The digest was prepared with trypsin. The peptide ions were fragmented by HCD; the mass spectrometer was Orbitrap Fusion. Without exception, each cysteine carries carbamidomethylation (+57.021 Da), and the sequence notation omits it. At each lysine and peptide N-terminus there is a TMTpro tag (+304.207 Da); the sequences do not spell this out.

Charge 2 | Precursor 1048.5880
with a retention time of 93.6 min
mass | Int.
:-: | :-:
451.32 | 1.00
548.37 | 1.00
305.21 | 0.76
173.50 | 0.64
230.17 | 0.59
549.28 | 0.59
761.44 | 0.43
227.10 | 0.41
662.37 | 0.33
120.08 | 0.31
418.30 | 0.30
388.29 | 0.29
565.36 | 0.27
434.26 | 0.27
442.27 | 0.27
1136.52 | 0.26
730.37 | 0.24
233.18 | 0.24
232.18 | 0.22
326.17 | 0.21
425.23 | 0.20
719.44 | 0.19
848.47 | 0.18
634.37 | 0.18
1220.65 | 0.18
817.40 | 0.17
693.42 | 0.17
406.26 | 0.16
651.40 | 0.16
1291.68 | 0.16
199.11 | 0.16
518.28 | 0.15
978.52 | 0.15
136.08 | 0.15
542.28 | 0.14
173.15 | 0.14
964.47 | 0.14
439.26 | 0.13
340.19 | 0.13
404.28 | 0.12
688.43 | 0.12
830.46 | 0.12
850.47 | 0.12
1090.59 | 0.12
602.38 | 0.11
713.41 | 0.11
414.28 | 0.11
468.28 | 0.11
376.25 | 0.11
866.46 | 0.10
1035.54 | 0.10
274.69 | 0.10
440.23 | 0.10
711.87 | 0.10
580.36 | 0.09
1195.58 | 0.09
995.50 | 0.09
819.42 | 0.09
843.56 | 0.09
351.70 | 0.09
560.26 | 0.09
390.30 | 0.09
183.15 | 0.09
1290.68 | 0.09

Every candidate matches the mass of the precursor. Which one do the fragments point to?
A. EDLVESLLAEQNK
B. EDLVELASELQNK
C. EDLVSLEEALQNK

C = EDLVSLEEALQNK. Count of matched b and y ions: 8 for A, 8 for B and 10 for C.

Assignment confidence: high, 99%
Annotation:
451.32 y1
565.36 y2
693.42 y3
434.26 b1
549.28 b2
662.37 b3
761.44 b4
848.47 b5
1090.59 b7
1290.68 b9
830.46 b5-H2O
406.26 a1
634.37 a3
305.21 whole tag